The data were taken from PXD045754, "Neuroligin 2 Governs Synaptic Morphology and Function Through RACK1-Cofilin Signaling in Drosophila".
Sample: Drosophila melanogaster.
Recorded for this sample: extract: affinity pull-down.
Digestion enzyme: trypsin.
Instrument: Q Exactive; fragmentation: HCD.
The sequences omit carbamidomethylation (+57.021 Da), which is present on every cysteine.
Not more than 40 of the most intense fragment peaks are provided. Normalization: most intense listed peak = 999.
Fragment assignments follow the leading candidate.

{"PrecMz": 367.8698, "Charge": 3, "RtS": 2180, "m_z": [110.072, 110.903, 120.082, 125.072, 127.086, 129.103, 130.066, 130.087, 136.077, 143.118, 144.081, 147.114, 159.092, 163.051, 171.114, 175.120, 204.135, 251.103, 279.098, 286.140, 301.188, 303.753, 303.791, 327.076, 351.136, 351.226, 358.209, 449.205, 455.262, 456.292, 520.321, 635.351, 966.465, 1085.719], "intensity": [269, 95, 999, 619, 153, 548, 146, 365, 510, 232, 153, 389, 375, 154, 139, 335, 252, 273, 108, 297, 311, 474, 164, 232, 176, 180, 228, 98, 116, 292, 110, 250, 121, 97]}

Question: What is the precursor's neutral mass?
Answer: 1100.588 Da, i.e. (m/z − 1.00728) × 3.

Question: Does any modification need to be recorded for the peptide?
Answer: None.

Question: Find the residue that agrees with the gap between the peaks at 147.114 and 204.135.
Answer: That is a gap of 57.021, so it matches glycine (G) (residue mass 57.021).

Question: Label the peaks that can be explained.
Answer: 147.114: y1 +K | 204.135: y2 +G | 301.188: y3 +P | 358.209: y4 +G | 455.262: y5 +P | 171.114: b2 +AV | 286.140: b3 +D | 449.205: b4 +Y | 129.103: y1-18 | 130.087: y1-17 | 143.118: a2 | 136.077: imm. Y

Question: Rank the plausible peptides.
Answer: AVDYVVPGPGK
Est. probability: 0.99
Competing matches: none close

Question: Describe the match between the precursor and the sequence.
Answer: The deviation from the calculated m/z of 367.8695 is +0.9 ppm.